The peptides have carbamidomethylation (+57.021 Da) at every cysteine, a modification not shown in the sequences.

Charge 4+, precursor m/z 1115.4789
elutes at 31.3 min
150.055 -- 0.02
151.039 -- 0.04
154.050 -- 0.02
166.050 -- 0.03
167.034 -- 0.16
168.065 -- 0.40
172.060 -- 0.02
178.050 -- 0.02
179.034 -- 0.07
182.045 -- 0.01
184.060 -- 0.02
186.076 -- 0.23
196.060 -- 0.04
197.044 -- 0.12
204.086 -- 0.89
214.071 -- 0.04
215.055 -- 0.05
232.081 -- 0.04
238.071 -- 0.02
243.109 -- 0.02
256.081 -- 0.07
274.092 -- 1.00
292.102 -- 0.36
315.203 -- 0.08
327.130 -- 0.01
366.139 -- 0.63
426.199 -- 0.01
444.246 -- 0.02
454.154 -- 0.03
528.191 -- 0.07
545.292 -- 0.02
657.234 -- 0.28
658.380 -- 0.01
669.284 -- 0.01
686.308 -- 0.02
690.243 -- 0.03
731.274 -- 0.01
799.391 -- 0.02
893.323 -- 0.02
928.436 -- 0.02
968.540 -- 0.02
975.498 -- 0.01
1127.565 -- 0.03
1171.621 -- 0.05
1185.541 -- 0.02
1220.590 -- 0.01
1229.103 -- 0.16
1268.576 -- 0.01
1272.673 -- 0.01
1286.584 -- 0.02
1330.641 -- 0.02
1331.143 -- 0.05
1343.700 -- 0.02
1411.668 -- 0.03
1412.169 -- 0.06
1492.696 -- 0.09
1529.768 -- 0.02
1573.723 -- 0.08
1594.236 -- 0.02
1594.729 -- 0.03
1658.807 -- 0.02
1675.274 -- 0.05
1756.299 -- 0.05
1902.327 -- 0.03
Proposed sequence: ADGTVNQIEGEATPVN[Glycan:HexNAc4Hex5NeuAc2]LTEPAK
Match confidence: 90%
Alternatives: none
Modified residues: an N-glycan of composition HexNAc4Hex5NeuAc2 on N16
Chemical formula: C179H292N32O98
Matched intensity: 79%
Cleavages seen: 9 of 21
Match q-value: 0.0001
Fragment annotation:
150.055 -- 0.02 (n/a)
151.039 -- 0.04 (n/a)
154.050 -- 0.02 (n/a)
166.050 -- 0.03 (n/a)
167.034 -- 0.16 (n/a)
168.065 -- 0.40 (oxonium HexNAc-2H2O)
172.060 -- 0.02 (n/a)
178.050 -- 0.02 (n/a)
179.034 -- 0.07 (n/a)
182.045 -- 0.01 (n/a)
184.060 -- 0.02 (n/a)
186.076 -- 0.23 (oxonium HexNAc-H2O)
196.060 -- 0.04 (n/a)
197.044 -- 0.12 (n/a)
204.086 -- 0.89 (oxonium HexNAc)
214.071 -- 0.04 (n/a)
215.055 -- 0.05 (n/a)
232.081 -- 0.04 (n/a)
238.071 -- 0.02 (n/a)
243.109 -- 0.02 (int(NQ))
256.081 -- 0.07 (n/a)
274.092 -- 1.00 (oxonium NeuAc-H2O)
292.102 -- 0.36 (oxonium NeuAc)
315.203 -- 0.08 (y3)
327.130 -- 0.01 (b4-H2O)
366.139 -- 0.63 (oxonium HexHexNAc)
426.199 -- 0.01 (b5-H2O)
444.246 -- 0.02 (y4)
454.154 -- 0.03 (n/a)
528.191 -- 0.07 (oxonium Hex2HexNAc)
545.292 -- 0.02 (y5)
657.234 -- 0.28 (oxonium HexHexNAcNeuAc)
658.380 -- 0.01 (y6)
669.284 -- 0.01 (b7-NH3)
686.308 -- 0.02 (b7)
690.243 -- 0.03 (n/a)
731.274 -- 0.01 (n/a)
799.391 -- 0.02 (b8)
893.323 -- 0.02 (n/a)
928.436 -- 0.02 (b9)
968.540 -- 0.02 (y9)
975.498 -- 0.01 (n/a)
1127.565 -- 0.03 (Y0 2+)
1171.621 -- 0.05 (n/a)
1185.541 -- 0.02 (b12)
1220.590 -- 0.01 (n/a)
1229.103 -- 0.16 (Y1 2+)
1268.576 -- 0.01 (b13-H2O)
1272.673 -- 0.01 (n/a)
1286.584 -- 0.02 (b13)
1330.641 -- 0.02 (Y2 2+)
1331.143 -- 0.05 (Y2 2+ iso1)
1343.700 -- 0.02 (n/a)
1411.668 -- 0.03 (Y3 2+)
1412.169 -- 0.06 (Y3 2+ iso1)
1492.696 -- 0.09 (Y4 2+)
1529.768 -- 0.02 (n/a)
1573.723 -- 0.08 (Y5 2+)
1594.236 -- 0.02 (n/a)
1594.729 -- 0.03 (n/a)
1658.807 -- 0.02 (n/a)
1675.274 -- 0.05 (n/a)
1756.299 -- 0.05 (n/a)
1902.327 -- 0.03 (n/a)

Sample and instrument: Sample conditions: material: plasma. The enzyme used for digestion was trypsin. Precursors were fragmented using HCD.